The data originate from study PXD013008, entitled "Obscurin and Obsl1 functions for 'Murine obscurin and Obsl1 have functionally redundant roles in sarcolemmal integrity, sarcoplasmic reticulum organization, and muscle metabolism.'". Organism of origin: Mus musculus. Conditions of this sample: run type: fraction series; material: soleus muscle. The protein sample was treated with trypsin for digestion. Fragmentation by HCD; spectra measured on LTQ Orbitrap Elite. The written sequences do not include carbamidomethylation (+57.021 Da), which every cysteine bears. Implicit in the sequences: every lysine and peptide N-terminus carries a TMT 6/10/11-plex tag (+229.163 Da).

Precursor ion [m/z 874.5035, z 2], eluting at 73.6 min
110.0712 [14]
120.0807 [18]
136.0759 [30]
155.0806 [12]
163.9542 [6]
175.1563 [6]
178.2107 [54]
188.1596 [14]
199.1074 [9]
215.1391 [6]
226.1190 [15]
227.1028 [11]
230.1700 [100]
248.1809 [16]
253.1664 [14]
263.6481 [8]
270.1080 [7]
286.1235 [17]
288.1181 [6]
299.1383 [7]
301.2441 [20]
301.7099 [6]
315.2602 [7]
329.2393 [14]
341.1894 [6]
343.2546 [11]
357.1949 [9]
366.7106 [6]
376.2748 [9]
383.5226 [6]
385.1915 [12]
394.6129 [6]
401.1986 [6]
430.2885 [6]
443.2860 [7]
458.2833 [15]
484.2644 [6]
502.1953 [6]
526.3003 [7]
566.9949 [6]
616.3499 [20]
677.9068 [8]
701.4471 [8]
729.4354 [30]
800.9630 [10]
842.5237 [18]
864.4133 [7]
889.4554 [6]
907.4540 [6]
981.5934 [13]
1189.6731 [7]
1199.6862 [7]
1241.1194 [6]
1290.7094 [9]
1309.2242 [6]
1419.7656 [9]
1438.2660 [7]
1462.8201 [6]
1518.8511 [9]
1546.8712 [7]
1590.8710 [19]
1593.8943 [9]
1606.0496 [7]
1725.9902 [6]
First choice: VETGILRPGMVVTF
Confidence: 0.85
Other possibilities: other (0.15)
Modified residues: only the fixed ones
Elemental formula: C77[13C]4H135N18[15N]O21S
Share of listed intensity explained: 42%
Backbone bonds with an ion: 6 of 13
Protein's organism: Mus musculus
Neutral mass: 1746.992 Da
Termini: one end was not made by the enzyme
Annotation:
120.0807 → F immonium
230.1700 → whole tag
270.1080 → int. ETG-H2O
286.1235 → int. PGM
288.1181 → int. ETG
301.2441 → a1+
329.2393 → b1+
385.1915 → int. PGMV
430.2885 → a2+
458.2833 → b2+
616.3499 → b4+
729.4354 → b5+
842.5237 → b6+
889.4554 → y8-NH3+
981.5934 → b7-NH3+
1189.6731 → y11+
1290.7094 → y12+
1419.7656 → y13+